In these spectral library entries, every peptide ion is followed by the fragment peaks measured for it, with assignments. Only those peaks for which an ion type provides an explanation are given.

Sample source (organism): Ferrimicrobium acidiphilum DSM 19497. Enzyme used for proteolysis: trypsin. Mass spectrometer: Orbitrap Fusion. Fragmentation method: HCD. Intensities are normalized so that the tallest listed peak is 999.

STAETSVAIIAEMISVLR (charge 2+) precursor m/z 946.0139
389.170   107 b_4 / 474.307   214 y_4 / 490.218   139 b_5 / 577.246   128 b_6 / 658.301   225 b_7-18 / 718.437   124 y_6 / 847.470   412 y_7 / 860.445   135 b_9 /
918.508   648 y_8 / 1031.596   743 y_9 / 1144.673   542 y_10 / 1215.716   999 y_11 / 1314.783   270 y_12 / 1401.827   230 y_13 / 1502.845   163 y_14 / 1503.857   170 y_14 13C
Match confidence: 0.99